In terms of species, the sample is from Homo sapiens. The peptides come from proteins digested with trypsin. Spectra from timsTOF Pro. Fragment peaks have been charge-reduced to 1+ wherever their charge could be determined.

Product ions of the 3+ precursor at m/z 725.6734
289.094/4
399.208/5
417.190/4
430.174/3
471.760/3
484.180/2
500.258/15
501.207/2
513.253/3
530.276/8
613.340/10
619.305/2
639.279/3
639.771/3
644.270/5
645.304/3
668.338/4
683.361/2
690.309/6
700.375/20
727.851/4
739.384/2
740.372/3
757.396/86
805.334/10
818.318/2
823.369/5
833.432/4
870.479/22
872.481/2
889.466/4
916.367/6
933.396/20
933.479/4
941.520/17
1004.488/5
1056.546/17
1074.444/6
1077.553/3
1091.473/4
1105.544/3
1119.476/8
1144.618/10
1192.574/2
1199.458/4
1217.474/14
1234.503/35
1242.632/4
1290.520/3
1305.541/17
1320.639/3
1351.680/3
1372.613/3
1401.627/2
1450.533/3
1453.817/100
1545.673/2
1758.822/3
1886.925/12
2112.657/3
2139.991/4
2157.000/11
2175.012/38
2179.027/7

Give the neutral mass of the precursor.
The m/z less the proton mass (1.00728), all multiplied by 3, is 2173.998 Da.

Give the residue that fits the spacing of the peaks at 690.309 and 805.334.
Taking the difference yields 115.025, in agreement with aspartate (D), residue mass 115.027.

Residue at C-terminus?
That is arginine (R).

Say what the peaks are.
{"399.208": "y3", "500.258": "y4", "613.340": "y5", "700.375": "y6", "757.396": "y7", "870.479": "y8", "941.520": "y9", "1056.546": "y10", "1242.632": "y11", "823.369": "y14^2", "1758.822": "y15", "1886.925": "y16", "289.094": "b2", "417.190": "b3", "530.276": "b4", "690.309": "b5", "805.334": "b6", "933.396": "b7", "1119.476": "b8", "1234.503": "b9", "1305.541": "b10", "739.384": "y7-18", "740.372": "y7-17", "513.253": "b4-17", "916.367": "b7-17", "1217.474": "b9-17", "644.270": "b10-18^2", "1091.473": "a8", "2175.012": "p", "430.174": "int. DQW", "501.207": "int. QWDA"}

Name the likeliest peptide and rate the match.
C[Carbamidomethyl]QKIC[Carbamidomethyl]DQWDALGSLTHSR [99%]

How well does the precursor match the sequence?
That is an error of -0.6 ppm, since the calculated m/z is 725.6738.

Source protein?
Alpha-actinin-4 (ACTN4, O43707), residues 495 to 512.